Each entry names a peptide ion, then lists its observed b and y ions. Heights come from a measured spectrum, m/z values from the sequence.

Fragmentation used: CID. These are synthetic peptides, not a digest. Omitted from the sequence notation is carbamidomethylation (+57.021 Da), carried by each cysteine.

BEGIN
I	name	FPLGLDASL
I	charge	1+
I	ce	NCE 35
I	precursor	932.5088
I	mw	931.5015
801.414  58 b8
785.440  31 y8
714.382  59 b7
688.388  13 y7
643.345  100 b6
575.304  12 y6
528.318  29 b5
518.282  4 y5
415.234  11 b4
405.198  2 y4
358.213  9 b3
END

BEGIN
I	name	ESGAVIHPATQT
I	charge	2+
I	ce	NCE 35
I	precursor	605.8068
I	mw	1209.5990
1091.548  7 b11
994.532  19 y10
963.489  14 b10
937.510  5 y9
866.473  47 y8
862.442  10 b9
791.405  3 b8
767.405  100 y7
694.352  36 b7
654.321  75 y6
557.293  42 b6
546.278  92 b11(2+)
541.285  43 y11(2+)
517.262  56 y5
497.769  20 y10(2+)
482.248  11 b10(2+)
469.259  6 y9(2+)
444.209  28 b5
433.740  5 y8(2+)
431.725  3 b9(2+)
420.209  3 y4
396.206  2 b8(2+)
384.206  2 y7(2+)
349.172  8 y3
345.140  9 b4
327.664  6 y6(2+)
274.103  3 b3
248.124  8 y2
217.082  9 b2
END

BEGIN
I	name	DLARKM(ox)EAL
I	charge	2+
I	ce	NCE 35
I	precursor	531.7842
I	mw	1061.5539
834.450  10 y7
731.387  10 b6
584.352  14 b5
479.217  5 y4
474.271  100 y8(2+)
466.237  38 b8(2+)
456.257  14 b4
430.718  24 b7(2+)
417.729  24 y7(2+)
229.118  10 b2
END

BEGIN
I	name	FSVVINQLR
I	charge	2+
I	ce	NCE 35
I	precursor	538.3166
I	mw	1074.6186
928.557  4 y8
901.514  4 b8
841.525  27 y7
788.430  5 b7
742.457  71 y6
660.372  2 b6
643.389  100 y5
546.329  4 b5
530.305  61 y4
464.782  2 y8(2+)
433.245  30 b4
421.266  23 y7(2+)
416.262  10 y3
371.732  1 y6(2+)
334.176  14 b3
288.203  15 y2
235.108  10 b2
175.119  6 y1
END

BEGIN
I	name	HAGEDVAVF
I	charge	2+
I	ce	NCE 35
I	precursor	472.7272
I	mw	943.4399
779.368  100 b8
680.300  40 b7
609.263  4 b6
390.188  99 b8(2+)
340.654  12 b7(2+)
336.192  2 y3
266.125  1 b3
265.155  9 y2
166.086  29 y1
END

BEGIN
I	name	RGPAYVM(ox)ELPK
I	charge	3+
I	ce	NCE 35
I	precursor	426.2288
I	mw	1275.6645
920.429  5 b8
732.396  20 y6
644.352  12 b6
633.328  81 y5
565.787  17 b10(2+)
545.283  86 b5
532.278  1 y9(2+)
517.260  100 b9(2+)
486.292  24 y4
460.718  17 b8(2+)
448.233  11 y7(2+)
396.197  40 b7(2+)
382.220  37 b4
366.702  45 y6(2+)
357.250  8 y3
322.679  34 b6(2+)
317.167  18 y5(2+)
273.145  7 b5(2+)
244.166  55 y2
243.650  2 y4(2+)
214.130  1 b2
147.113  4 y1
END